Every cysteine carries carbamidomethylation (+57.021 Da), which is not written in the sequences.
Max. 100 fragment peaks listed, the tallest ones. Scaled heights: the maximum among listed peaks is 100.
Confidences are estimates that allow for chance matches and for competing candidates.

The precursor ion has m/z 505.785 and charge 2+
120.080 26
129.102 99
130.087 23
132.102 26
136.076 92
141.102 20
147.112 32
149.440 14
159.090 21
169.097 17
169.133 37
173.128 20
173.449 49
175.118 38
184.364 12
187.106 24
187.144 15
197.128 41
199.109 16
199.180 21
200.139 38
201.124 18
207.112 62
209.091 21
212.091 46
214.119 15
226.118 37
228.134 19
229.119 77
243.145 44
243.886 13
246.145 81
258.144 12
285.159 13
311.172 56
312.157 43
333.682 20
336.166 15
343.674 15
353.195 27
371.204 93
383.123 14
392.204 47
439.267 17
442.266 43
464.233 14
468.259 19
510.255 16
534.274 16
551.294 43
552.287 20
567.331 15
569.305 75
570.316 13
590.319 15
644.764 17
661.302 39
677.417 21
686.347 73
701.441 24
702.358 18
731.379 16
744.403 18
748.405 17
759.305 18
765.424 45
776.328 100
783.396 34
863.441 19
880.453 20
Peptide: NKQPTPVNI
Posterior probability: 99%
PTMs: none; Chemical formula: C44H75N13O14; Cleavages seen: 7 of 8; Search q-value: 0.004; Measured neutral mass: 1009.555 Da; Termini: one end was not made by the enzyme; Residues the ladder does not order: N1-K2
Ion assignments: 132.102 = y1, 246.145 = y2, 442.266 = y4, 243.145 = b2, 371.204 = b3, 468.259 = b4, 569.305 = b5, 285.159 = b5^2, 333.682 = b6^2, 765.424 = b7, 228.134 = y2-H2O, 229.119 = y2-NH3, 226.118 = b2-NH3, 353.195 = b3-H2O, 551.294 = b5-H2O, 748.405 = b7-NH3, 311.172 = internal PVN

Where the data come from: Taxon: Homo sapiens. The sample: strain: HEK293T; material: cells; genotype: 3x-FLAG empty vector; treatment: anti-FLAG pull-down; extract: anti-FLAG immunoprecipitation. Proteins were subjected to digestion with trypsin. The peptide ions were fragmented by HCD; the mass spectrometer was Orbitrap Fusion.